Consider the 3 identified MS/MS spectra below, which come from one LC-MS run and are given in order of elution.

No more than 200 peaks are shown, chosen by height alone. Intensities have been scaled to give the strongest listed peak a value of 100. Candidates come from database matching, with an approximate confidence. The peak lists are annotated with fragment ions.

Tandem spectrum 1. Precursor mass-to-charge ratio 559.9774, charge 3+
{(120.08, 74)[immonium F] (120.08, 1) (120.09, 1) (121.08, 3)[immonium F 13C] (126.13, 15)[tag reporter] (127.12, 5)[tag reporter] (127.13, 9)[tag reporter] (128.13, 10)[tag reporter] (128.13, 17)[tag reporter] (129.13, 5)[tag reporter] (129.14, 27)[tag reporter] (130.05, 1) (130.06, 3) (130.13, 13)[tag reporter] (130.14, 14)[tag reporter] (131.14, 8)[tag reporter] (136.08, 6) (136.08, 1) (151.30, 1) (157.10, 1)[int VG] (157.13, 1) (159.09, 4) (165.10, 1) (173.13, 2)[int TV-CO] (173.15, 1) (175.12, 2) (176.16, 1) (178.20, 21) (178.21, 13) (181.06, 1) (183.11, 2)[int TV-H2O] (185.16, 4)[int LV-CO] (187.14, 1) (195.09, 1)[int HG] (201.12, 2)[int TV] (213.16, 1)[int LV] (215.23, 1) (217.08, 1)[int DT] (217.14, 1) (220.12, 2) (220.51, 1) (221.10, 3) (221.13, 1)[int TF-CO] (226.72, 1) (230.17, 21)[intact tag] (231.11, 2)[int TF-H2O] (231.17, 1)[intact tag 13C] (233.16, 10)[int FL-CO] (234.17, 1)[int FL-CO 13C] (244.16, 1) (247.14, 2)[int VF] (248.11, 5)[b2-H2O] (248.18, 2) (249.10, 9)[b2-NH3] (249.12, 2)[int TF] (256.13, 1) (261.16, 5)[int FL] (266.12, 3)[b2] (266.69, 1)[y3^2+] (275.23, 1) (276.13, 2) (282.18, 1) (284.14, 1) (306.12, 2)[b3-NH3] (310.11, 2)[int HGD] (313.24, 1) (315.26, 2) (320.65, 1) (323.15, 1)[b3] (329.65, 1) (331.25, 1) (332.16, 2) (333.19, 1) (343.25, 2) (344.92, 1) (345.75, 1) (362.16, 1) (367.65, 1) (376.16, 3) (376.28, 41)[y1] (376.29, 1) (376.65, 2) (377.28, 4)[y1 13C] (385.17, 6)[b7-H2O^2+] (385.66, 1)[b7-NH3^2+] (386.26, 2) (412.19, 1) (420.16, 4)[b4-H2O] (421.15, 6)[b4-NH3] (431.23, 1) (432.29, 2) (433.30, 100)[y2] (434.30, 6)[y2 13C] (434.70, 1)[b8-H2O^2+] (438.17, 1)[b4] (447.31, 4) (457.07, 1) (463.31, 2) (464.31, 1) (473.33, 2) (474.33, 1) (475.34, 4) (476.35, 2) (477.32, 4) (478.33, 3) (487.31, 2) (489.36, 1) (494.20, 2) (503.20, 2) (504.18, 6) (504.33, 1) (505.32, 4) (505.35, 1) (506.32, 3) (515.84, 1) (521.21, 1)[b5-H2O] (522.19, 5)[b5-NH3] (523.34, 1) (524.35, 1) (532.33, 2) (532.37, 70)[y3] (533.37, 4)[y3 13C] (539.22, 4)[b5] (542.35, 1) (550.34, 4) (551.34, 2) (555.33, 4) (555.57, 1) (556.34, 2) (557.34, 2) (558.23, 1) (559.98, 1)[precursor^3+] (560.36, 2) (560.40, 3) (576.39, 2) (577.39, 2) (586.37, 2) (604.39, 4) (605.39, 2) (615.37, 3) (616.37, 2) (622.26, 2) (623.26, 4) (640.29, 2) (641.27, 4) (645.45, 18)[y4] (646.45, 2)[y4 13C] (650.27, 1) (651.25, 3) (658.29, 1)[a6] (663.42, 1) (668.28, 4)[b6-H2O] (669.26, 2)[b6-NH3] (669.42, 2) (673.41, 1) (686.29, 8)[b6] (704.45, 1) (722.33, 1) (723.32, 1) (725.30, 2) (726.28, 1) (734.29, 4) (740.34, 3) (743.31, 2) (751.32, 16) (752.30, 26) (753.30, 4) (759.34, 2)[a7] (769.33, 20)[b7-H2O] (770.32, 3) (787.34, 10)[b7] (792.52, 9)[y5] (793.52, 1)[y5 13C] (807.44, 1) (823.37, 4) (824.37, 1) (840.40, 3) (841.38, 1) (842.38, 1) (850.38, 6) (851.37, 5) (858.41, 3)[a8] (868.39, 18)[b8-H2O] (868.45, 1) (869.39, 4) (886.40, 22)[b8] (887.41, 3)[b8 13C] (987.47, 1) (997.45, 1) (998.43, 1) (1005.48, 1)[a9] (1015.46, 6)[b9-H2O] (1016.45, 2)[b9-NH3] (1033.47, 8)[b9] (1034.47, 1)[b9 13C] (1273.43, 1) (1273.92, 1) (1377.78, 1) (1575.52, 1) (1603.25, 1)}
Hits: {"QHGDTFTVFLVGK(+229.16)": "secure"}
Monoisotopic mass: 1676.9089 Da | Mass error: +0.9 ppm | Protein match: Cytochrome P450 7B1 (Cyp7b1, Q60991) | Residues whose order the peaks leave open: Q1-H2

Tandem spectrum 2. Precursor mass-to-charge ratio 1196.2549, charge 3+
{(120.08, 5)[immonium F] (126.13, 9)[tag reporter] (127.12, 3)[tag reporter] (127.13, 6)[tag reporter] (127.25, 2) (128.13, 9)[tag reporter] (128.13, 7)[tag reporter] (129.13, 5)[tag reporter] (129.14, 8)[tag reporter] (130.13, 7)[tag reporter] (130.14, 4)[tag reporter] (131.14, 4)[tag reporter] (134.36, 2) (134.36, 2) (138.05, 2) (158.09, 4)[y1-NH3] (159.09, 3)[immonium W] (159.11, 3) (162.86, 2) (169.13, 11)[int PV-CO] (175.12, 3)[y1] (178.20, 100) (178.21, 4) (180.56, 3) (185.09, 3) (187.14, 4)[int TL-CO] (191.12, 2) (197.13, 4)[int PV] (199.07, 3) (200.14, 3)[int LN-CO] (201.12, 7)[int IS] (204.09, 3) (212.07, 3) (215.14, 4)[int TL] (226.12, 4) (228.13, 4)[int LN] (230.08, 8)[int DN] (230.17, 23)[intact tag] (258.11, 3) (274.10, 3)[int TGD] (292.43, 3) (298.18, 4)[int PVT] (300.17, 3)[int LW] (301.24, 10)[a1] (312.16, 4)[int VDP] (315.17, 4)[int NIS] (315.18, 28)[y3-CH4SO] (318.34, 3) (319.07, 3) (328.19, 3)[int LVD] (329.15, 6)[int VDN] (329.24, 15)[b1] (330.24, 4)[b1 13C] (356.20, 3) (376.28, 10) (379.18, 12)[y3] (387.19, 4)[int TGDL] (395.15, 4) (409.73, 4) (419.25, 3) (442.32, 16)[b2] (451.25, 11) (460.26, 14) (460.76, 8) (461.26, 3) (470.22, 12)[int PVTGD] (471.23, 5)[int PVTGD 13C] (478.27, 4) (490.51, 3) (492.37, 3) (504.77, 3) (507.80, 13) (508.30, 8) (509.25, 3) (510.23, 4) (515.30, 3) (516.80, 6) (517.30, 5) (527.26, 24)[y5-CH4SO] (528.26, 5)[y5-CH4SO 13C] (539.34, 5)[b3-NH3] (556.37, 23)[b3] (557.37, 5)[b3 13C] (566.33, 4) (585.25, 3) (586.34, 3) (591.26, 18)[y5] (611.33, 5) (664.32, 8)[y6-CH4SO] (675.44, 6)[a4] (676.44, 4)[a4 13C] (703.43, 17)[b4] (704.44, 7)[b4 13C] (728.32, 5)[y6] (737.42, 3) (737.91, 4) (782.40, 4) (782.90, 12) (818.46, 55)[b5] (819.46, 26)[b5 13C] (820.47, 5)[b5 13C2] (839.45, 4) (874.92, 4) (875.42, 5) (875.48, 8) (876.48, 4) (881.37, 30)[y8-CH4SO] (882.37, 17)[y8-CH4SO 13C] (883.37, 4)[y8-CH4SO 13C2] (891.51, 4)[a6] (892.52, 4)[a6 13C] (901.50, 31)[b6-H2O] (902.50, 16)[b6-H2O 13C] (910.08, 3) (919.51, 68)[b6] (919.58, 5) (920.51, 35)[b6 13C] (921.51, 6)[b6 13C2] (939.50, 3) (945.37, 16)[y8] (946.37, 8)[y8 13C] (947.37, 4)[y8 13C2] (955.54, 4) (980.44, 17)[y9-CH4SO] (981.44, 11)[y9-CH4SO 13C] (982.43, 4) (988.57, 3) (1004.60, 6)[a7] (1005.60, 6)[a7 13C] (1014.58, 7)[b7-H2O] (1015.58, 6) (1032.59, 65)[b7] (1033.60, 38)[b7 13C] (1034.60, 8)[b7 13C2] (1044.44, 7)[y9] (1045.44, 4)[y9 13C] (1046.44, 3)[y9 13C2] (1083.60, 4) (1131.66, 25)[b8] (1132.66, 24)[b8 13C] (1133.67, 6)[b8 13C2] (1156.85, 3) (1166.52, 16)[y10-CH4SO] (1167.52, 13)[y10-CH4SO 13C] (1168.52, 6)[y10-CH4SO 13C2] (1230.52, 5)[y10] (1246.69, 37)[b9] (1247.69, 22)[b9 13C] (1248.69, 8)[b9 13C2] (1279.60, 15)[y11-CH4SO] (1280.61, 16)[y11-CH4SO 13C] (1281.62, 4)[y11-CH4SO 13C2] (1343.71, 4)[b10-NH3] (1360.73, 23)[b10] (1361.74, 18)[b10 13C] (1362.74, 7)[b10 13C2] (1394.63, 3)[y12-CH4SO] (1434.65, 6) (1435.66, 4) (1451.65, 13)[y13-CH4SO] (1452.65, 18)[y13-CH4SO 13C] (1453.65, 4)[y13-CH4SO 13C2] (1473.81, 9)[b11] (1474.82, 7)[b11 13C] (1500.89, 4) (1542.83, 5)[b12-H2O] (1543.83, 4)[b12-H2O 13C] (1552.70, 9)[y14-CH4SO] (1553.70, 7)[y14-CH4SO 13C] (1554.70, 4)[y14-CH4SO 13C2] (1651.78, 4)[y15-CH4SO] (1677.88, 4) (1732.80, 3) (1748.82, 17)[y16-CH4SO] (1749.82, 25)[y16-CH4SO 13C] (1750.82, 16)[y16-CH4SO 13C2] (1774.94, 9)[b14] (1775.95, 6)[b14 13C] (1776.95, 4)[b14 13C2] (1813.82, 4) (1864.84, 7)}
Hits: {"(+229.16)-VLNFDTLVDNISVDPVTGDLWVGC(+57.02)HPN(+0.98)GM(+15.99)R": "secure"}
Monoisotopic mass: 3585.7435 Da | Mass error: -0.2 ppm | Protein match: Serum paraoxonase/arylesterase 1 (Pon1, P52430) | Residues whose order the peaks leave open: S12-D14, P15-L20, G23-C24, P26-N27, G28-M29

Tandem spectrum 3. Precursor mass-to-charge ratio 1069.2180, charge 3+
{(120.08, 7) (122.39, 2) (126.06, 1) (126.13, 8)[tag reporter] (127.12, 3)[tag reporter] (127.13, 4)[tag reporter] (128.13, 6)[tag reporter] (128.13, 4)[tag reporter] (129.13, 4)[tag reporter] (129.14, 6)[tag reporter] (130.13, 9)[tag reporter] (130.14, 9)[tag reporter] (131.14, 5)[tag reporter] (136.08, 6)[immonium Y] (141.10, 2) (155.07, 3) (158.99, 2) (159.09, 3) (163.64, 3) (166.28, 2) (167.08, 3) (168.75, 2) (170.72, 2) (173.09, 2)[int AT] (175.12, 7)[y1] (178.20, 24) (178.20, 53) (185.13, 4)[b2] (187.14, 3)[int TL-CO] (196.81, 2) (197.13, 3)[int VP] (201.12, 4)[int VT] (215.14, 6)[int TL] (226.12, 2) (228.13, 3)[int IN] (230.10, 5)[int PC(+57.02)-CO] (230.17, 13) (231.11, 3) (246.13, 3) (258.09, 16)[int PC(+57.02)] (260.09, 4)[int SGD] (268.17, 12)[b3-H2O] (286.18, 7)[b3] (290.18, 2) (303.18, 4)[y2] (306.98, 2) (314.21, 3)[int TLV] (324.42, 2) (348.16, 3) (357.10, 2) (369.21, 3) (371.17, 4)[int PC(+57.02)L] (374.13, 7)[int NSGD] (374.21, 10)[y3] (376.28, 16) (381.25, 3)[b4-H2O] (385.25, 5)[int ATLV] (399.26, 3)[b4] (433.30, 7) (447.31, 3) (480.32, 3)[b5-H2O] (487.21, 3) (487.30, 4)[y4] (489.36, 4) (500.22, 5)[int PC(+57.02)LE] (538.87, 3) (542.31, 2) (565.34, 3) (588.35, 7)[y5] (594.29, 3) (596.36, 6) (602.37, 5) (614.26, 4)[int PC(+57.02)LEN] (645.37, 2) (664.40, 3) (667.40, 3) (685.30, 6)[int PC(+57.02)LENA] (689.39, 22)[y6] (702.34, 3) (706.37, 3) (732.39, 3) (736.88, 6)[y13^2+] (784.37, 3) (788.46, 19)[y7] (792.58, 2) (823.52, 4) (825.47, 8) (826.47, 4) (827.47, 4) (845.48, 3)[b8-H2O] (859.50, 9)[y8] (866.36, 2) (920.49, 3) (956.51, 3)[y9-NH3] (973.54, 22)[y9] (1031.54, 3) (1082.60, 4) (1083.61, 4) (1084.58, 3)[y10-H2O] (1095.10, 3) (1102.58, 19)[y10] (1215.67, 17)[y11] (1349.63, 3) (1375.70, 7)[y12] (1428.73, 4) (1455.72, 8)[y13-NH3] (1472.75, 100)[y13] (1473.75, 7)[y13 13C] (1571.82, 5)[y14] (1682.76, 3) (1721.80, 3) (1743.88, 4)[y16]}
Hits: {"LATLVTTYVDAINSGDVPC(+57.02)LENAVTTLAQR": "secure"}
Monoisotopic mass: 3204.6336 Da | Mass error: -0.5 ppm | Protein match: Guanylate-binding protein 7 (Gbp7, Q91Z40) | Residues whose order the peaks leave open: L1-A2, V5-S14, G15-D16

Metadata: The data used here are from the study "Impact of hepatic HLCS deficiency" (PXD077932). The biological source of the sample is Mus musculus. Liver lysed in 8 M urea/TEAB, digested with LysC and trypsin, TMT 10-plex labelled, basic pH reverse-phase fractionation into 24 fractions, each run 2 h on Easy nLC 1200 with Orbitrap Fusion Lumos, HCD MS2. The sample: run type: fraction series; material: liver; genotype: Hlcs floxed; time: 24 h fasted; tmt mix: eGFP-injected control and iCre-injected Hlcs liver knockout; fraction: 7. The digest was prepared with trypsin. Peptides were fragmented with HCD and the spectra were recorded on Orbitrap Fusion Lumos.